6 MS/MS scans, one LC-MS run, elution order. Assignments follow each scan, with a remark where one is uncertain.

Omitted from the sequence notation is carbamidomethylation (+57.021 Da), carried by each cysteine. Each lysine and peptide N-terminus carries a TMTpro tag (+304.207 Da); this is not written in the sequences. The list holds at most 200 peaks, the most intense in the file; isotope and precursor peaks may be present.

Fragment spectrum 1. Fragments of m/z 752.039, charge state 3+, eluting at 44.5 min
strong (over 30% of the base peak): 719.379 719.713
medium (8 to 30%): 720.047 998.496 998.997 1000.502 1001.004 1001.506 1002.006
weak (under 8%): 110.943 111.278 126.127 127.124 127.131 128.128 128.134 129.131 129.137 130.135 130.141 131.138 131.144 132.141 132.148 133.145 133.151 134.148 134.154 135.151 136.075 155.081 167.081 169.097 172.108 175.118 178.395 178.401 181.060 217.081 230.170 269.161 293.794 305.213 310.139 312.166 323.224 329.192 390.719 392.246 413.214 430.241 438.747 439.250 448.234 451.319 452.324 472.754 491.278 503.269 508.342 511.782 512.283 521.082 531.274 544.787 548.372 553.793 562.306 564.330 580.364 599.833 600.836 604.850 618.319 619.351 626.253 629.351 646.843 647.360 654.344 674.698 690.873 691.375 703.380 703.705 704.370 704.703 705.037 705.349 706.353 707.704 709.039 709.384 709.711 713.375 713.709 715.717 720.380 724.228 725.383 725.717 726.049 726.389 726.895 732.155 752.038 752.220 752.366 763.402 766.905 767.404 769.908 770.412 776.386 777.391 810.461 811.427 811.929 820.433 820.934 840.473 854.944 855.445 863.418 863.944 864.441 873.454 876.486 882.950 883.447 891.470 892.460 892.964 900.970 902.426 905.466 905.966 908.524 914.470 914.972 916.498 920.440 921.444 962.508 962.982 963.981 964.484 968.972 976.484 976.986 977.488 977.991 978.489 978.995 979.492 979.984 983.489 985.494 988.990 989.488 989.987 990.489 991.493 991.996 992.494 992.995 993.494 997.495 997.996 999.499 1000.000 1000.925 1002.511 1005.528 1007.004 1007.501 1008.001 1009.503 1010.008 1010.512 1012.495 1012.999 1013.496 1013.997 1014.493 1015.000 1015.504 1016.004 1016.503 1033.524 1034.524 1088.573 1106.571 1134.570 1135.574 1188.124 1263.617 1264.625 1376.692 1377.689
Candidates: {"S[Phospho]YSRLETLGSASTSTPGR": "low", "SYS[Phospho]RLETLGSASTSTPGR": "very low"}
Protein's organism: Homo sapiens
Fragment matches, taking the likeliest candidate:
reporter	126.127
reporter	127.124
reporter	127.131
reporter	128.128
reporter	128.134
reporter	129.131
reporter	129.137
reporter	130.135
reporter	130.141
reporter	131.138
reporter	131.144
reporter	132.141
reporter	132.148
reporter	133.145
reporter	133.151
reporter	134.148
reporter	134.154
reporter	135.151
imm(Y)	136.075
y1	175.118
whole tag	305.213
y3-NH3	312.166
y3	329.192
b4-H3PO4 2+	390.719
y4-NH3	413.214
y4	430.241
b6-H3PO4 2+	511.782
b6-H3PO4 2+ isotope	512.283
b7-H3PO4 2+	562.306
y6	618.319
b9-H3PO4 2+	647.360
b10-H3PO4 2+	690.873
b10-H3PO4 2+ isotope	691.375
y7	705.349
y7 isotope	706.353
prec-H3PO4 3+	719.379
prec-H3PO4 3+ isotope	719.713
prec-H3PO4 3+ 2nd isotope	720.047
prec-H3PO4 3+ 3rd isotope	720.380
prec 3+	752.038
prec 3+ isotope	752.366
y15 2+	766.905
y15 2+ isotope	767.404
b12-H3PO4 2+	769.908
b12-H3PO4 2+ isotope	770.412
y8	776.386
y8 isotope	777.391
b13-H3PO4 2+	820.433
b13-H3PO4 2+ isotope	820.934
y9	863.418
b14-H3PO4 2+	863.944
b14-H3PO4 2+ isotope	864.441
y17-H2O 2+	882.950
y17-H2O 2+ isotope	883.447
y10-H2O	902.426
b15-H3PO4 2+	914.470
y10	920.440
y10 isotope	921.444
y11	1033.524
y11 isotope	1034.524
y12	1134.570
y12 isotope	1135.574
y13	1263.617
y13 isotope	1264.625
y14	1376.692
y14 isotope	1377.689

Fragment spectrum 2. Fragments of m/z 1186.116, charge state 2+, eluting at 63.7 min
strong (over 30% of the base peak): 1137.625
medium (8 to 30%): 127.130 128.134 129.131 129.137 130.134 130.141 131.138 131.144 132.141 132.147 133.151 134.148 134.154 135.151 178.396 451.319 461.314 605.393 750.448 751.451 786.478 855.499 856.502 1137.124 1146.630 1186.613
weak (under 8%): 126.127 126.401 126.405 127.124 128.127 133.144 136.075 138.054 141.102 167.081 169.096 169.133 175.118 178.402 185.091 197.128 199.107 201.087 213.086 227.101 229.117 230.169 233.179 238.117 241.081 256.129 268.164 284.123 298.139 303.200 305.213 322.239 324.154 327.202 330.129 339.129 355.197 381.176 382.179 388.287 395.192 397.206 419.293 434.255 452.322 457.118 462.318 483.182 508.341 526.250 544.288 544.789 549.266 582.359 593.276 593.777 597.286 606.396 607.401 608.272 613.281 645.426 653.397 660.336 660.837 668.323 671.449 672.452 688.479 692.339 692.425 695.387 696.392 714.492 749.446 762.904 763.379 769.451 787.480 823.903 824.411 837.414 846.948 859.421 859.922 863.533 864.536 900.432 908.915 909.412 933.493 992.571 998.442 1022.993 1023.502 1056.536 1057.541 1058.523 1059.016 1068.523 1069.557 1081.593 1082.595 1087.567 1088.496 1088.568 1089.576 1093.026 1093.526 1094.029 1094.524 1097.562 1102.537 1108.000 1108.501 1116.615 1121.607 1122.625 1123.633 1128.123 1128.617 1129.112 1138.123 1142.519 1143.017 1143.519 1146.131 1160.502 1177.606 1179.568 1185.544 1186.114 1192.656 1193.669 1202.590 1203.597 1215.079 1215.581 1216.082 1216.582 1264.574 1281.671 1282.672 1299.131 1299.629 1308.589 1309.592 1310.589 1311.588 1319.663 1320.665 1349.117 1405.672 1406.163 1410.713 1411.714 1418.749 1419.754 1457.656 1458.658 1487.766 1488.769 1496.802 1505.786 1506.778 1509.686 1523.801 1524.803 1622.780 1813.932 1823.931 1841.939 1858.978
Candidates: {"RPLDS[Phospho]PEAEELPAMK": "very high"}
Elemental formula: C88[13C]14H170N21[15N]4O34PS; Calculated mass: 2370.2151 Da; Protein's organism: Homo sapiens
Fragment matches:
reporter	126.127
reporter	127.124
reporter	127.130
reporter	128.127
reporter	128.134
reporter	129.131
reporter	129.137
reporter	130.134
reporter	130.141
reporter	131.138
reporter	131.144
reporter	132.141
reporter	132.147
reporter	133.144
reporter	133.151
reporter	134.148
reporter	134.154
reporter	135.151
internal PEA	298.139
whole tag	305.213
internal EAE	330.129
y1	451.319
y1 isotope	452.322
b1	461.314
b1 isotope	462.318
y2	582.359
y3	653.397
b3	671.449
b3 isotope	672.452
y4	750.448
y4 isotope	751.451
b4-NH3	769.451
b4	786.478
b4 isotope	787.480
b5-H3PO4	855.499
b5-H3PO4 isotope	856.502
y5	863.533
y5 isotope	864.536
y6	992.571
b7-H3PO4	1081.593
b7-H3PO4 isotope	1082.595
y7	1121.607
prec-H3PO4 2+	1137.124
prec-NH3 2+	1177.606
b7	1179.568
prec 2+	1186.114
y8	1192.656
y8 isotope	1193.669
b9-H3PO4	1281.671
b9-H3PO4 isotope	1282.672
b10-H3PO4	1410.713
b10-H3PO4 isotope	1411.714
y10	1418.749
y10 isotope	1419.754
y11-H3PO4	1487.766
y11-H3PO4 isotope	1488.769
b11-H3PO4	1523.801
b11-H3PO4 isotope	1524.803

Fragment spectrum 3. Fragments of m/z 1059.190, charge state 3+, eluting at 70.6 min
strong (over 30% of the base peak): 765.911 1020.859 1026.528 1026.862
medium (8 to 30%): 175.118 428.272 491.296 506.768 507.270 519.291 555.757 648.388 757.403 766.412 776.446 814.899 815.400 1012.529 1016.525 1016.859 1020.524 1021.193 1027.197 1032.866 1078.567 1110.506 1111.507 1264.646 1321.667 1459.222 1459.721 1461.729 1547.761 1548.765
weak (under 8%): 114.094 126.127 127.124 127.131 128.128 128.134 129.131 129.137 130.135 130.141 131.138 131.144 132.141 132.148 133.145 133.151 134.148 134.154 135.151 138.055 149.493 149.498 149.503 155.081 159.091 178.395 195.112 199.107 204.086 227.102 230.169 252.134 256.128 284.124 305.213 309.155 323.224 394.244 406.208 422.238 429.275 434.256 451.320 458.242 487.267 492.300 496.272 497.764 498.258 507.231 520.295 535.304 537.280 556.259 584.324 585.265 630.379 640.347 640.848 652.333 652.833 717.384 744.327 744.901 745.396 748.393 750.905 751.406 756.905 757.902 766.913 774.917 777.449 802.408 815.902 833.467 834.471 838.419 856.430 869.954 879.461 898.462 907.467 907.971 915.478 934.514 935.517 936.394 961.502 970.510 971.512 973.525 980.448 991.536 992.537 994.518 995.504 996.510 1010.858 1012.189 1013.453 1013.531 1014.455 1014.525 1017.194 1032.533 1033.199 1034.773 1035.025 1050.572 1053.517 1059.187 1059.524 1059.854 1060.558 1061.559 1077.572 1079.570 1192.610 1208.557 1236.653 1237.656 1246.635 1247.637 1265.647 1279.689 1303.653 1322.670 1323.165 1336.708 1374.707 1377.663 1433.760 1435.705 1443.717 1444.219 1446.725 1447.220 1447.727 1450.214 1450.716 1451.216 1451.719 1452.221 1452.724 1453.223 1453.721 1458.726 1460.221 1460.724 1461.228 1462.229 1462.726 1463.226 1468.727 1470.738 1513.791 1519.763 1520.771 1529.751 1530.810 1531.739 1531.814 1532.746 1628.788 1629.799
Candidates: {"ETIQGTGSWGPEPPGPGIPPAYSS[Phospho]PRR": "high", "ETIQGTGSWGPEPPGPGIPPAYS[Phospho]SPRR": "very low"}
Elemental formula: C132[13C]7H213N36[15N]2O45P; Calculated mass: 3174.5460 Da; Protein's organism: Homo sapiens
Fragment matches, taking the likeliest candidate:
reporter	126.127
reporter	127.124
reporter	127.131
reporter	128.128
reporter	128.134
reporter	129.131
reporter	129.137
reporter	130.135
reporter	130.141
reporter	131.138
reporter	131.144
reporter	132.141
reporter	132.148
reporter	133.145
reporter	133.151
reporter	134.148
reporter	134.154
reporter	135.151
internal GP	155.081
imm(W)	159.091
y1	175.118
internal PP	195.112
internal PE-CO	199.107
internal PE	227.102
internal PPG	252.134
internal GPE	284.124
whole tag	305.213
internal PGPG	309.155
internal PPGPG	406.208
internal PGPGI	422.238
y3	428.272
y3 isotope	429.275
b1	434.256
y8-H3PO4 2+	458.242
y9-H3PO4 2+	506.768
y8 2+	507.231
y9-H3PO4 2+ isotope	507.270
internal PPGPGI	519.291
internal PPGPGI isotope	520.295
b2	535.304
y9 2+	555.757
y9 2+ isotope	556.259
y5-H3PO4	584.324
b3-H2O	630.379
y12-H3PO4 2+	640.347
y12-H3PO4 2+ isotope	640.848
b3	648.388
y14-H3PO4 2+	717.384
y15-H3PO4 2+	765.911
y15-H3PO4 2+ isotope	766.412
y15-H3PO4 2+ 2nd isotope	766.913
b4	776.446
b4 isotope	777.449
y15 2+	814.899
y15 2+ isotope	815.400
y15 2+ 2nd isotope	815.902
b5	833.467
b5 isotope	834.471
y18-H3PO4 2+	907.467
y18-H3PO4 2+ isotope	907.971
y8-H3PO4	915.478
b6	934.514
b6 isotope	935.517
b7-H2O	973.525
b7	991.536
b7 isotope	992.537
y9-H3PO4	1012.529
y8	1013.453
y9-H3PO4 isotope	1013.531
y8 isotope	1014.455
y9-H3PO4 2nd isotope	1014.525
prec-H3PO4 3+	1026.528
prec-H3PO4 3+ isotope	1026.862
prec-H3PO4 3+ 2nd isotope	1027.197
a8	1050.572
prec-NH3 3+	1053.517
prec 3+	1059.187
prec 3+ isotope	1059.524
prec 3+ 2nd isotope	1059.854
b8	1078.567
b8 isotope	1079.570
y9	1110.506
y9 isotope	1111.507
a9	1236.653
a9 isotope	1237.656
b9-H2O	1246.635
b9-H2O isotope	1247.637
b9	1264.646
b9 isotope	1265.647
y12-H3PO4	1279.689
b10-H2O	1303.653
b10	1321.667
b10 isotope	1322.670
y13-H3PO4	1336.708
y12	1377.663
y14-H3PO4	1433.760
a12	1519.763
a12 isotope	1520.771
b12-H2O	1529.751
y15-H3PO4	1530.810
y14	1531.739
y15-H3PO4 isotope	1531.814
y14 isotope	1532.746
b12	1547.761
b12 isotope	1548.765
y15	1628.788
y15 isotope	1629.799

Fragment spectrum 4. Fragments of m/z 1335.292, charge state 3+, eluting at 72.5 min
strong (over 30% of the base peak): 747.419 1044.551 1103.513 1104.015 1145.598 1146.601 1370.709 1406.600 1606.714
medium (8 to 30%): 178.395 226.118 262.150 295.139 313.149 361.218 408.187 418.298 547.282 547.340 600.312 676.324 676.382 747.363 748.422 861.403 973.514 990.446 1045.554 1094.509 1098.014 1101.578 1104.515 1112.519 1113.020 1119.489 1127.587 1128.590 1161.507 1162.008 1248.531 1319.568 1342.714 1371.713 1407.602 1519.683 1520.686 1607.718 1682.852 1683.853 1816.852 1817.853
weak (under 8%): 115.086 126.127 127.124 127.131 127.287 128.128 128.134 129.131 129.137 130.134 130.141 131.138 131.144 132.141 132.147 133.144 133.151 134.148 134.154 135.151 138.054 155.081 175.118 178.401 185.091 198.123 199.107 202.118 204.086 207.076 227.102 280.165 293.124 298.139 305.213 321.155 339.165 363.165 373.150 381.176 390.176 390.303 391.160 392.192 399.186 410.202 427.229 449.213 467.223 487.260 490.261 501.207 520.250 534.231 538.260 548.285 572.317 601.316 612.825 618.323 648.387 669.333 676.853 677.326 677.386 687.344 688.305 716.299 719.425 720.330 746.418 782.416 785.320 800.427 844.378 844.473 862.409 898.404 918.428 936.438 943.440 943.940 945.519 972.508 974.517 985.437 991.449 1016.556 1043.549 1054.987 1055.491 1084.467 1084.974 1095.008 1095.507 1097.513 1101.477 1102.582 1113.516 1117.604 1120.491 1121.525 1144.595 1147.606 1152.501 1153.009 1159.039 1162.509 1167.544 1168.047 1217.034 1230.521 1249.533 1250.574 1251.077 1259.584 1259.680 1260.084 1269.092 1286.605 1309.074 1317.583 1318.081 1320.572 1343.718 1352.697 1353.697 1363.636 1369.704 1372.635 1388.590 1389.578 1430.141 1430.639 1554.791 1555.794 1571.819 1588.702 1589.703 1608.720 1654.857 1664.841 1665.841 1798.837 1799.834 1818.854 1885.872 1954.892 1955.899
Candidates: {"IEEAPEATPQPSQPGPSS[Phospho]PISLSAEEENAEGEVSR": "high"}
Elemental formula: C159[13C]7H265N42[15N]2O68P; Calculated mass: 4002.8544 Da; Protein's organism: Homo sapiens
Fragment matches:
reporter	126.127
reporter	127.124
reporter	127.131
reporter	128.128
reporter	128.134
reporter	129.131
reporter	129.137
reporter	130.134
reporter	130.141
reporter	131.138
reporter	131.144
reporter	132.141
reporter	132.147
reporter	133.144
reporter	133.151
reporter	134.148
reporter	134.154
reporter	135.151
internal PG	155.081
y1	175.118
internal PS	185.091
internal PQ-CO	198.123
internal TP	199.107
internal PQ	226.118
internal PE	227.102
y2	262.150
internal QPS-H2O	295.139
internal EAP	298.139
whole tag	305.213
internal QPS	313.149
internal PGPS	339.165
y3	361.218
a1	390.303
internal PEAT	399.186
internal PQPS	410.202
b1	418.298
internal PSQPG	467.223
y4	490.261
internal PQPSQ	538.260
y5	547.282
b2	547.340
y5 isotope	548.285
a3	648.387
y6	676.324
b3	676.382
y6 isotope	677.326
b3 isotope	677.386
a4	719.425
y7	747.363
b4	747.419
b4 isotope	748.422
y8-NH3	844.378
b5	844.473
y8	861.403
y8 isotope	862.409
y18-H3PO4 2+	943.440
y18-H3PO4 2+ isotope	943.940
a6	945.519
b6	973.514
b6 isotope	974.517
y9	990.446
y9 isotope	991.449
a7	1016.556
b7	1044.551
b7 isotope	1045.554
y20 2+	1084.467
y20 2+ isotope	1084.974
y10-H2O	1101.477
y22-H3PO4 2+	1112.519
y22-H3PO4 2+ isotope	1113.020
y22-H3PO4 2+ 2nd isotope	1113.516
a8	1117.604
y10	1119.489
y10 isotope	1120.491
b8-H2O	1127.587
b8-H2O isotope	1128.590
b8	1145.598
b8 isotope	1146.601
b8 2nd isotope	1147.606
y22-H2O 2+	1152.501
y22-H2O 2+ isotope	1153.009
y22 2+	1161.507
y22 2+ isotope	1162.008
y22 2+ 2nd isotope	1162.509
y23-NH3 2+	1217.034
y11-H2O	1230.521
y11	1248.531
y11 isotope	1249.533
y25-NH3 2+	1309.074
y25 2+	1317.583
y25 2+ isotope	1318.081
y12	1319.568
y12 isotope	1320.572
a10	1342.714
a10 isotope	1343.718
b10-H2O	1352.697
b10-H2O isotope	1353.697
b10	1370.709
b10 isotope	1371.713
y13-H2O	1388.590
y13-NH3	1389.578
y13	1406.600
y13 isotope	1407.602
y27 2+	1430.141
y27 2+ isotope	1430.639
y14	1519.683
y14 isotope	1520.686
b12	1554.791
b12 isotope	1555.794
y15-H2O	1588.702
y15-H2O isotope	1589.703
y15	1606.714
y15 isotope	1607.718
y15 2nd isotope	1608.720
a13	1654.857
b13-H2O	1664.841
b13-H2O isotope	1665.841
b13	1682.852
b13 isotope	1683.853
y17-H2O	1798.837
y17-H2O isotope	1799.834
y17	1816.852
y17 isotope	1817.853
y17 2nd isotope	1818.854
y18-H3PO4	1885.872

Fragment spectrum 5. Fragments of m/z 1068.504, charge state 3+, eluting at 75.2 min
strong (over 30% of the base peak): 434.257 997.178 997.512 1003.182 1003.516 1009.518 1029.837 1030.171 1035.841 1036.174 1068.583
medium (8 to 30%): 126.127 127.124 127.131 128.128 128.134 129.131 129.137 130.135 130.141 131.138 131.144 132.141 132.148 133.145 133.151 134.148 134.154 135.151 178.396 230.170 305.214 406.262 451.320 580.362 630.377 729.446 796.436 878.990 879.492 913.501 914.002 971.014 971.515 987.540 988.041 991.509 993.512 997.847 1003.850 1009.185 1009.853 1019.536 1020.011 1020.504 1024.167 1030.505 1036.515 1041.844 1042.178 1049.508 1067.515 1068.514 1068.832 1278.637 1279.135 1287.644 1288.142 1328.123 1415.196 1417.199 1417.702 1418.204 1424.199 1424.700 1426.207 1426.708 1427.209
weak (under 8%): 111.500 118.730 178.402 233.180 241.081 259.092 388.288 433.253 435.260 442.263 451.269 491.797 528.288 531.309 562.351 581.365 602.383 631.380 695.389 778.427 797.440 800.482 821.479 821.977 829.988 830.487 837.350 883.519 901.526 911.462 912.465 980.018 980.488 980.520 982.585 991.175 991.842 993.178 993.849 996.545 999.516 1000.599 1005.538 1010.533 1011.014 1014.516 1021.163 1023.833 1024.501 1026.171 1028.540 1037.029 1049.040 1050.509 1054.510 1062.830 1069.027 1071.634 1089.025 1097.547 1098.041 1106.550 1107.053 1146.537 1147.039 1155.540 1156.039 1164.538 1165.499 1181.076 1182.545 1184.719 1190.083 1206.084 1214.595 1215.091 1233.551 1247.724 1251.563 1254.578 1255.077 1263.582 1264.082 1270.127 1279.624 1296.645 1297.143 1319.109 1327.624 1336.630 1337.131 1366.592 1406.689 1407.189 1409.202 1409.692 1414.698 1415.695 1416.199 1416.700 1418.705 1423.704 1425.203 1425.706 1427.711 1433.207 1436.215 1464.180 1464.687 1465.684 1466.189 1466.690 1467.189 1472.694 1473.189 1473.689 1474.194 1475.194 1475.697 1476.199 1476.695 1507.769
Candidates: {"EPVVATVALTEARDS[Phospho]DSS[Phospho]DTDEK": "low", "EPVVATVALTEARDS[Phospho]DS[Phospho]SDTDEK": "low"}
Protein's organism: Homo sapiens
Fragment matches, taking the likeliest candidate:
reporter	126.127
reporter	127.124
reporter	127.131
reporter	128.128
reporter	128.134
reporter	129.131
reporter	129.137
reporter	130.135
reporter	130.141
reporter	131.138
reporter	131.144
reporter	132.141
reporter	132.148
reporter	133.145
reporter	133.151
reporter	134.148
reporter	134.154
reporter	135.151
whole tag	305.214
a1	406.262
b1	434.257
b1 isotope	435.260
y1	451.320
b2	531.309
y2-H2O	562.351
y2	580.362
y2 isotope	581.365
a3	602.383
b3	630.377
b3 isotope	631.380
y3	695.389
b4	729.446
y4-H2O	778.427
y4	796.436
y4 isotope	797.440
b5	800.482
b13 2+	821.479
b13 2+ isotope	821.977
b14 2+	878.990
b14 2+ isotope	879.492
b6-H2O	883.519
b6	901.526
y5	911.462
y5 isotope	912.465
b15-H3PO4 2+	913.501
b15-H3PO4 2+ isotope	914.002
b16-H3PO4 2+	971.014
b16-H3PO4 2+ isotope	971.515
y6-H3PO4	980.488
b7-H2O	982.585
b7	1000.599
b16 2+	1020.011
b16 2+ isotope	1020.504
prec-H3PO4 3+	1035.841
prec-H3PO4 3+ isotope	1036.174
prec-H3PO4 3+ 2nd isotope	1036.515
b17-H2O 2+	1054.510
prec-NH3 3+	1062.830
b8	1071.634
b19-H3PO4 2+	1155.540
b19-H3PO4 2+ isotope	1156.039
y7	1165.499
y8-H3PO4	1182.545
b9	1184.719
b21-H3PO4 2+	1263.582
b21-H3PO4 2+ isotope	1264.082
y22-H3PO4 2+	1336.630
y22-H3PO4 2+ isotope	1337.131

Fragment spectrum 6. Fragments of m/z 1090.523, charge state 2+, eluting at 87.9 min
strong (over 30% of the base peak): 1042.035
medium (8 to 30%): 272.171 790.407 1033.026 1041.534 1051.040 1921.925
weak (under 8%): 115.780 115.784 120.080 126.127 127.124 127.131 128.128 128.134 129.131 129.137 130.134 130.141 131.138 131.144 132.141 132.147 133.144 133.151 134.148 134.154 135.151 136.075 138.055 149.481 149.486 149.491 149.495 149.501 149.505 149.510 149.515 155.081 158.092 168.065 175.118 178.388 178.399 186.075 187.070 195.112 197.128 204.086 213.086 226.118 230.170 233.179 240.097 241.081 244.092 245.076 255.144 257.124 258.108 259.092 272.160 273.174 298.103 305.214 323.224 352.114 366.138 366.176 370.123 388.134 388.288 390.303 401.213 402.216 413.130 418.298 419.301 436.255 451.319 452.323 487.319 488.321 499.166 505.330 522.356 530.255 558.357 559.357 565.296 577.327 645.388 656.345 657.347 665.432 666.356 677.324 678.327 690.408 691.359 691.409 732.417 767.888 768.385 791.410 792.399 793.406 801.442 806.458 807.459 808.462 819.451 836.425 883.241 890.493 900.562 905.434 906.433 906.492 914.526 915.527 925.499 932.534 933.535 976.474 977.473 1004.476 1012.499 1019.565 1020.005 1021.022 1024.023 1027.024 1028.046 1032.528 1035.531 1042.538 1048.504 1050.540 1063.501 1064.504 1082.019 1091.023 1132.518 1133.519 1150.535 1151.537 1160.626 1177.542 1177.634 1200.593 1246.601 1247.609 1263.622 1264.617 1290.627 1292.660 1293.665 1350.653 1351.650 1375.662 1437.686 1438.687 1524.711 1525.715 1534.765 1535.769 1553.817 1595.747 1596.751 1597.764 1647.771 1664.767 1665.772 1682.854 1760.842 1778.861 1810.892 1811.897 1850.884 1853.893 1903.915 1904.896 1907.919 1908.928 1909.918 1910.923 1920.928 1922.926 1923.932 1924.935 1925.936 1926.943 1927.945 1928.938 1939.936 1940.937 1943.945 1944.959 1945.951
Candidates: {"LS[Phospho]ASSSISSADLFEEPR": "high"}
Elemental formula: C84[13C]7H148N21[15N]2O36P; Calculated mass: 2179.0370 Da; Protein's organism: Homo sapiens
Fragment matches:
imm(F)	120.080
reporter	126.127
reporter	127.124
reporter	127.131
reporter	128.128
reporter	128.134
reporter	129.131
reporter	129.137
reporter	130.134
reporter	130.141
reporter	131.138
reporter	131.144
reporter	132.141
reporter	132.147
reporter	133.144
reporter	133.151
reporter	134.148
reporter	134.154
reporter	135.151
y1-NH3	158.092
y1	175.118
y2-NH3	255.144
y2	272.171
y2 isotope	273.174
whole tag	305.214
a1	390.303
y3	401.213
y3 isotope	402.216
b1	418.298
b1 isotope	419.301
b2-H3PO4	487.319
b2-H3PO4 isotope	488.321
y4	530.255
b3-H3PO4	558.357
b3-H3PO4 isotope	559.357
b4-H3PO4	645.388
y5	677.324
y5 isotope	678.327
b5-H3PO4	732.417
y6	790.407
y6 isotope	791.410
b6-H3PO4	819.451
y7	905.434
y7 isotope	906.433
b7-H3PO4	932.534
b7-H3PO4 isotope	933.535
y8	976.474
b7-H2O	1012.499
b8-H3PO4	1019.565
prec-H3PO4 2+	1041.534
y9	1063.501
y9 isotope	1064.504
prec-NH3 2+	1082.019
y10-H2O	1132.518
y10-H2O isotope	1133.519
y10	1150.535
y10 isotope	1151.537
b10-H3PO4	1177.634
y11-NH3	1246.601
y11-NH3 isotope	1247.609
y11	1263.622
y11 isotope	1264.617
b11-H3PO4	1292.660
b11-H3PO4 isotope	1293.665
y12	1350.653
y13	1437.686
y14	1524.711
y14 isotope	1525.715
y15	1595.747
y16-H3PO4	1664.767
b15-H3PO4	1810.892
b15-H3PO4 isotope	1811.897

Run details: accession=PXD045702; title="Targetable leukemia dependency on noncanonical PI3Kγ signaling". Biological source: Homo sapiens. Experimental condition: extract: phosphopeptide enrichment (Fe-NTA). Peptides were generated by digestion with trypsin. Mass spectrometer Orbitrap Fusion Lumos, fragmentation HCD.